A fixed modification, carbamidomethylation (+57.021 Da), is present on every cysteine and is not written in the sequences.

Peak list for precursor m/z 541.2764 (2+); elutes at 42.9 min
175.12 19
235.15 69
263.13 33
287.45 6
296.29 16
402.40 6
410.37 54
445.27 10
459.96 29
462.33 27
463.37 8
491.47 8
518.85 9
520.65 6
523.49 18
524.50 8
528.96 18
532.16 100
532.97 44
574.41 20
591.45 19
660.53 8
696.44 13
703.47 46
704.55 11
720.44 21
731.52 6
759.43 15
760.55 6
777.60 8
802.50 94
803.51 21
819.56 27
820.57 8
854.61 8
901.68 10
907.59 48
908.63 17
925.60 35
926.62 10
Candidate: YVVEEMRR
Estimated probability: 0.99
Elemental formula: C46H76N14O14S | Precursor error: -0.3 ppm | Matched intensity: 57% | Cleavages seen: 6 of 7 | Protein match: Phosphoglucosamine mutase (glmM, A6QJ02) | Protein positions: 312-319 | Measured neutral mass: 1080.538 Da | Residues the ladder does not order: M6-R7
Identified fragments:
  532.16 prec-18^2
  235.15 a(2)
  410.37 y(6)^2
  907.59 b(7)
  263.13 b(2)
  459.96 y(7)^2
  462.33 y(3)
  819.56 y(6)
  720.44 y(5)
  574.41 y(4)-17
  175.12 y(1)
  591.45 y(4)
  908.63 b(7) 13C
  296.29 y(4)^2
  445.27 y(3)-17 or b(7)-18^2
  820.57 y(6) 13C
  491.47 b(4)
  287.45 y(4)-18^2

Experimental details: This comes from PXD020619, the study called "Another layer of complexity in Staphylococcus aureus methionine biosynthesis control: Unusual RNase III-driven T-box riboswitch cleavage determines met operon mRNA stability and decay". Species of origin: Staphylococcus aureus subsp. aureus str. Newman. The proteins underwent trypsin digestion. Fragmentation type: CID. Expect fragment mass errors of up to 0.5 m/z.